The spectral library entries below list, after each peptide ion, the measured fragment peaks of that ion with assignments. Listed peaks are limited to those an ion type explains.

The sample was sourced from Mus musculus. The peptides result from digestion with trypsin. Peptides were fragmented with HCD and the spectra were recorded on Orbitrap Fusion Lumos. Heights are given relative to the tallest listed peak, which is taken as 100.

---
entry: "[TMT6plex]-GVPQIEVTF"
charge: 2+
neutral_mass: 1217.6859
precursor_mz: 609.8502
mz: [952.564,853.497,825.502,724.455,696.460,483.312,468.245,386.260,358.265,339.203,287.192,267.134,249.123,243.134,230.170,226.118,201.123,173.128,166.086,120.081]
intensity: [5.41,60.64,13.09,35.74,16.01,4.71,6.02,100.00,26.82,4.37,14.03,31.25,5.55,9.85,17.67,18.23,15.81,5.69,20.04,6.42]
ion: ["b7","b6","a6","b5","a5","b3","int. PQIE","b2","a2","int. PQI","b1","y2","y2-H2O","int. IE","whole tag","int. PQ","int. VT","int. VT-CO","y1","imm(F)"]
Confidence in the match: near certain, 99%

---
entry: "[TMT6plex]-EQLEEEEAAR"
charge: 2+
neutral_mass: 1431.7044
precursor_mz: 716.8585
mz: [1258.585,1116.528,987.485,858.438,833.357,729.397,704.314,600.356,487.270,317.193,230.170,175.119,158.092]
intensity: [6.52,5.83,7.96,12.15,11.82,8.04,34.40,8.26,11.59,6.65,100.00,21.42,6.07]
ion: ["b9","b7","b6","b5","y7","b4","y6","b3","b2","y3","whole tag","y1","y1-NH3"]
Confidence in the match: near certain, 99%

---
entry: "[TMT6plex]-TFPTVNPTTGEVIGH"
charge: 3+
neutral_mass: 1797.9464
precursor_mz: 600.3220
mz: [910.461,889.497,813.409,775.454,757.444,747.460,712.362,676.386,658.376,648.391,611.314,585.287,486.219,478.286,450.291,425.250,387.187,331.217,326.182,288.119,286.140,230.170,213.098,199.108,195.087,181.097,171.113,156.077,110.071]
intensity: [11.82,30.13,9.95,24.26,7.81,23.90,15.61,82.71,55.71,20.01,11.43,10.71,13.71,100.00,14.51,10.30,7.98,28.20,25.46,10.43,8.09,27.91,56.30,7.64,8.19,7.33,8.61,35.08,7.03]
ion: ["y9","b6","y8","b5","b5-H2O","a5","y7","b4","b4-H2O","a4","y6","int. PTTGEV","int. PTTGE","b2","a2","y4","int. TGEV","b1","y3","int. TGE","int. GEV","whole tag","y2","int. PT","y2-H2O","int. PT-H2O","int. IG","y1","imm(H)"]
Confidence in the match: near certain, 99%

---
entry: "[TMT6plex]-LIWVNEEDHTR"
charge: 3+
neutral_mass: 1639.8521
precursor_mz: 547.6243
mz: [900.380,883.353,786.337,741.485,657.295,642.417,614.422,528.252,456.338,428.343,413.225,343.254,315.259,230.170,175.119,159.092]
intensity: [30.79,14.26,14.41,13.66,14.97,62.24,16.79,16.44,100.00,12.02,45.62,51.14,13.62,45.66,12.41,30.72]
ion: ["y7","y7-NH3","y6","b4","y5","b3","a3","y4","b2","a2","y3","b1","a1","whole tag","y1","imm(W)"]
Confidence in the match: near certain, 99%